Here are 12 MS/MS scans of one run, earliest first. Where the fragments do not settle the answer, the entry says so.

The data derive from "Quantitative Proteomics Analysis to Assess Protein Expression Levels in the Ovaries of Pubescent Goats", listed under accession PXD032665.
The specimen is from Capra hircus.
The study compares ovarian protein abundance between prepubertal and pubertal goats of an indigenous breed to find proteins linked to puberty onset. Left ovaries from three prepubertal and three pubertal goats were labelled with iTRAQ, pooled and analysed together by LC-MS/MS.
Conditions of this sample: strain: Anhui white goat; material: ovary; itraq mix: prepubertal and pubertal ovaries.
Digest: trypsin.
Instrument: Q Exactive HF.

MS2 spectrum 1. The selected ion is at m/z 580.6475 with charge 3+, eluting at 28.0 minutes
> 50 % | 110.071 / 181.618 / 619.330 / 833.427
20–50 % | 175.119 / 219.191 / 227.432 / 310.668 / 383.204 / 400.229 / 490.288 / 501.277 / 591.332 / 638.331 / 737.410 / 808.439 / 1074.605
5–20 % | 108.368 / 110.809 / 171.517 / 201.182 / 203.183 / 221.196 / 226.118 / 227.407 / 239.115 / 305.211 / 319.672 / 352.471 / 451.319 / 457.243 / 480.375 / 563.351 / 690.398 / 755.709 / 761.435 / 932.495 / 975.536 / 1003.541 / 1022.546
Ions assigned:
110.071 H immonium
175.119 y1
226.118 PQ internal
239.115 HT internal
305.211 whole tag
310.668 y5-H2O++
319.672 y5++
383.204 y3-NH3
400.229 y3
501.277 y4
591.332 a2
619.330 b2
638.331 y5
690.398 a3
737.410 y6
808.439 y7
833.427 b4
932.495 b5
975.536 a6
1003.541 b6
1022.546 y9
Proposed peptide: (+304.21)-QE(+57.02)VDVAVHTPQR (prob. 40%); alternatively another sequence or form (prob. 60%)

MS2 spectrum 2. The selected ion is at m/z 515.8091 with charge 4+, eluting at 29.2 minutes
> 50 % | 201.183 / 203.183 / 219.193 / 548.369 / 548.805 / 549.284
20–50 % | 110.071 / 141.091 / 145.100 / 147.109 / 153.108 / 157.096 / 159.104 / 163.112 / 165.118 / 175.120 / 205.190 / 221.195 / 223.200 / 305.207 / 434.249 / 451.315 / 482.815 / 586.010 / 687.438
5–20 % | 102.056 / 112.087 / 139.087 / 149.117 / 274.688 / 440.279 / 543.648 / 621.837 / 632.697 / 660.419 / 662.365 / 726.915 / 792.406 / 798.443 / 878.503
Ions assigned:
102.056 E immonium
112.087 R-NH3 immonium
274.688 y2++
434.249 b1
451.315 y1
482.815 y5++
548.369 y2
548.805 b4++
549.284 b2
687.438 y3-NH3
Proposed peptide: (+304.21)-EN(+0.98)K(+304.21)DFIRPK(+304.21) (prob. 98%)
Precursor error: -5.9 ppm

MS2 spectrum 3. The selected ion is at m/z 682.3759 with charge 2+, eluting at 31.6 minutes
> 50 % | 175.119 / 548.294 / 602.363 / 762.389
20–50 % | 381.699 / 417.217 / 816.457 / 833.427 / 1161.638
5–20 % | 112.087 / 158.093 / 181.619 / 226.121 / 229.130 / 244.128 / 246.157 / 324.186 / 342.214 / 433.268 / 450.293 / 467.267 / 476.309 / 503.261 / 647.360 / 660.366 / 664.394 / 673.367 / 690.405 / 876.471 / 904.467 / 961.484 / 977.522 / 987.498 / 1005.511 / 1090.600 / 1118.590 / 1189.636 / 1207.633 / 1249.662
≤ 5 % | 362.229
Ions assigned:
112.087 R-NH3 immonium
158.093 y1-NH3
175.119 y1
229.130 y2-NH3
244.128 AAT internal
246.157 y2
342.214 y3-NH3
548.294 b2
602.363 y6
647.360 b3
673.367 parent-H2O++
762.389 b4
816.457 y8
833.427 b5
876.471 a6
904.467 b6
977.522 a7
987.498 b7-H2O
1005.511 b7
1090.600 a8
1118.590 b8
1161.638 a9
1189.636 b9
Proposed peptide: (+304.21)-AD(+57.02)VDAATLAR (prob. 45%); alternatively another sequence or form (prob. 55%)

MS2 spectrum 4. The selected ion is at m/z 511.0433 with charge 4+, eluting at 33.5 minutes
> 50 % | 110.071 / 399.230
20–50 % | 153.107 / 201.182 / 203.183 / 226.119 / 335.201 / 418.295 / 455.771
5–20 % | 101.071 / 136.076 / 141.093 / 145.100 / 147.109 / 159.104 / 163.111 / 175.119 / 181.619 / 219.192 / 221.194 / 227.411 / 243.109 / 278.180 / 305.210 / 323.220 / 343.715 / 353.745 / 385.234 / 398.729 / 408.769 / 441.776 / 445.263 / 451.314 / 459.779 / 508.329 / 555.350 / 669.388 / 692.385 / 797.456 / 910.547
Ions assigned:
101.071 Q immonium
110.071 H immonium
226.119 PQ internal
243.109 NQ internal
278.180 b2++
305.210 whole tag
335.201 b3++
399.230 b4++
418.295 b1
451.314 y1
455.771 b5++
555.350 b2
669.388 b3
692.385 y4
797.456 b4
910.547 b5
Proposed peptide: (+304.21)-IHNQIPQITS(-18.01)DGK(+304.21) (prob. 40%); alternatively (+304.21)-IHNQIPQITSD(-18.01)GK(+304.21) (prob. 35%); alternatively (+304.21)-IHNQIPQIT(-18.01)SDGK(+304.21) (prob. 10%)
Same sequence; the site is what is uncertain.

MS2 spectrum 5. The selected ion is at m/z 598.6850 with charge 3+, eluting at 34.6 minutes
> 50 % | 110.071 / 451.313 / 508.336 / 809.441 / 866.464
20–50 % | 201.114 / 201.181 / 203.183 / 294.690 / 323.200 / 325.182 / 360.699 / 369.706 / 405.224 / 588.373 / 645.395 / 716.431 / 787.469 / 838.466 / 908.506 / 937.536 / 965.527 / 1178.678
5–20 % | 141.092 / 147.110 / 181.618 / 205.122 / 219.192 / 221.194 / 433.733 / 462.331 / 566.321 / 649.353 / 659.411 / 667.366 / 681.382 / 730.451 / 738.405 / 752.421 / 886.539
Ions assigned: no assignments
Proposed peptide: unknown

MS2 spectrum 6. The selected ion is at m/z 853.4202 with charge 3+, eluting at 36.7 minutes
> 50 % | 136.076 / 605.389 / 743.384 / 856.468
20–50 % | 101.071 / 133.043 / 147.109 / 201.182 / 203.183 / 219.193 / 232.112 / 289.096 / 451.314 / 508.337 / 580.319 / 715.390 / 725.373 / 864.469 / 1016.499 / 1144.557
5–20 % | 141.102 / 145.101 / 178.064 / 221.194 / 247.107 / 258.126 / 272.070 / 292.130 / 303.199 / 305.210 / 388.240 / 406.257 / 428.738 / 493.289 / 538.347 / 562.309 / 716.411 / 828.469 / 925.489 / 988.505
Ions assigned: no assignments
Proposed peptide: not identified

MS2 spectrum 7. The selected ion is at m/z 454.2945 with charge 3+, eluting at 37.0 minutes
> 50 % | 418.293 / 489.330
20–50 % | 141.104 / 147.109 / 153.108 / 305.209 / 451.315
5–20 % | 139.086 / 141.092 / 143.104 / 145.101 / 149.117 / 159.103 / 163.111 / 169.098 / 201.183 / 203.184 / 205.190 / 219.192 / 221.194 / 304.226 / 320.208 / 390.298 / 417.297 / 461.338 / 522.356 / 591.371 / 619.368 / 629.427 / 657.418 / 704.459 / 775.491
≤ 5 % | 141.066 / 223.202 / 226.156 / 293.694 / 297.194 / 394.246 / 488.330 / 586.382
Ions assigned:
141.066 S(-18.01)A internal
169.098 AP internal
305.209 whole tag
390.298 a1
418.293 b1
451.315 y1
461.338 a2
489.330 b2
522.356 y2
586.382 b3
591.371 y3
629.427 a4
657.418 b4
704.459 y4
775.491 y5
Proposed peptide: (+304.21)-LAPALS(-18.01)AK(+304.21) (prob. 90%)
Precursor error: -6.1 ppm
From protein: Transaldolase (TALDO1, A0A452E613)

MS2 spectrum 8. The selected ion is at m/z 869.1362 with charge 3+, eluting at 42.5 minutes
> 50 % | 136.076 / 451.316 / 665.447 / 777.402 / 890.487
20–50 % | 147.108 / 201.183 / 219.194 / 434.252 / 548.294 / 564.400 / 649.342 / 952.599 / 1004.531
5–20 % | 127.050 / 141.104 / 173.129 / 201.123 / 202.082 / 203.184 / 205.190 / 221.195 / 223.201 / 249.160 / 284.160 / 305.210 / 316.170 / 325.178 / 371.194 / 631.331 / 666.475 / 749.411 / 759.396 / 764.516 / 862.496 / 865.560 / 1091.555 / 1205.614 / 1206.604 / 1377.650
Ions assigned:
136.076 Y immonium
173.129 LS-CO internal
201.123 LS internal
202.082 NS internal
305.210 whole tag
434.252 b1
451.316 y1
548.294 b2
564.400 y2
631.331 b3-H2O
649.342 b3
665.447 y3
749.411 y11-NH3++
759.396 b4-H2O
764.516 y4
777.402 b4
862.496 a5
865.560 y5
890.487 b5
952.599 y6
1004.531 b6
1091.555 b7
1205.614 b8
1377.650 b10
Proposed peptide: (+304.21)-ENTQLNSNN(+0.98)GYLSTVTIK(+304.21) (prob. 75%); alternatively (+304.21)-ENTQLNSN(+0.98)NGYLSTVTIK(+304.21) (prob. 10%); alternatively another sequence or form (prob. 15%)

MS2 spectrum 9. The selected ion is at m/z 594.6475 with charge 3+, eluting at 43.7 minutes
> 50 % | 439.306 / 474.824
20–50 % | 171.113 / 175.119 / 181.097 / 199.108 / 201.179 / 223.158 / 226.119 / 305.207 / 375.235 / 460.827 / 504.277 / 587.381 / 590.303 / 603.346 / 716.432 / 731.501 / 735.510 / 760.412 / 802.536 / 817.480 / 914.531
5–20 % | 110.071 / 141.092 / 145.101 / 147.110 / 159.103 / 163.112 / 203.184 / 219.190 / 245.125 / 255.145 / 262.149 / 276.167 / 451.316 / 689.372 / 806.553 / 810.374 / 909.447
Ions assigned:
175.119 y1
255.145 y2-NH3
590.303 y5
689.372 y6
760.412 y7
810.374 b5
909.447 b6
Proposed peptide: (+304.21)-STN(+0.98)DSVLAVGFNPR (prob. 80%); alternatively another sequence or form (prob. 20%)

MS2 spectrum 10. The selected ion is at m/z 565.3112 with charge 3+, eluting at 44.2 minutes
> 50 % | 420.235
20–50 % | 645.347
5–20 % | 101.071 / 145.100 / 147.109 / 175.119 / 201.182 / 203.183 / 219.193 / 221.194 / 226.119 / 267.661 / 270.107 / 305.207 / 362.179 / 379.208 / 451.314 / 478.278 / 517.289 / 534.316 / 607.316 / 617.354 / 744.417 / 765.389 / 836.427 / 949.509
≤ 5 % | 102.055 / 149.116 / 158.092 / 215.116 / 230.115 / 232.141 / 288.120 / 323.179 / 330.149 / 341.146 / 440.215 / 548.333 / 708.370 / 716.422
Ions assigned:
101.071 Q immonium
102.055 E immonium
158.092 y1-NH3
175.119 y1
215.116 y2-NH3
226.119 PQ internal
230.115 AGT internal
232.141 y2
270.107 GTE-H2O internal
288.120 GTE internal
362.179 y3-NH3
379.208 y3
420.235 b1
478.278 y4
517.289 b2
607.316 y5
617.354 a3
645.347 b3
708.370 y6
716.422 a4
744.417 b4
765.389 y7
836.427 y8
949.509 y9
Proposed peptide: (+304.21)-DPQVLAGTEVFGR selected as M+1 (prob. 99%)

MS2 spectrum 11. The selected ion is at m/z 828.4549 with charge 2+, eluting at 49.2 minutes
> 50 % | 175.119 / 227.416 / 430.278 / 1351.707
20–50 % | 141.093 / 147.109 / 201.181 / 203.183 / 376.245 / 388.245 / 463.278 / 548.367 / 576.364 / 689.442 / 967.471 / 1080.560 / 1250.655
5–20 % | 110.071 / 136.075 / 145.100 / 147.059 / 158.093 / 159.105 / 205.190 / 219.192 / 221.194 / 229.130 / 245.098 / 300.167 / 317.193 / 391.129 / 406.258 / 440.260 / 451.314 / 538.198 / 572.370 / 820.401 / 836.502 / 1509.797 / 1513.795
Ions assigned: no assignments
Proposed peptide: unassigned

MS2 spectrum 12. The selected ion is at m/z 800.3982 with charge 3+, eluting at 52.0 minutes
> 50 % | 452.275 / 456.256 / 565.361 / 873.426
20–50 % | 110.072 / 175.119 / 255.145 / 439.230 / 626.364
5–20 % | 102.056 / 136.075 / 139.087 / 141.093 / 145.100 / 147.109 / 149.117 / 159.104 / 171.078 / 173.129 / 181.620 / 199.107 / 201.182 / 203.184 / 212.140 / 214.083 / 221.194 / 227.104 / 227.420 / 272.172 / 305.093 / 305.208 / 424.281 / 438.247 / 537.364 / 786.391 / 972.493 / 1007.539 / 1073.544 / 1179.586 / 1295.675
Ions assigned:
102.056 E immonium
175.119 y1
199.107 PE-CO internal
227.104 PE internal
255.145 y2-NH3
272.172 y2
305.093 SC(+57.02)G internal
424.281 a1
438.247 y4-H2O
439.230 y4-NH3
452.275 b1
456.256 y4
537.364 a2
565.361 b2
626.364 y6
786.391 y7
873.426 y8
972.493 y9
1007.539 b6
1073.544 y10
1179.586 b8
Proposed peptide: (+304.21)-FLPESEN(+0.98)GFTVSC(+57.02)GIPSPR (prob. 90%)
Precursor error: -2.2 ppm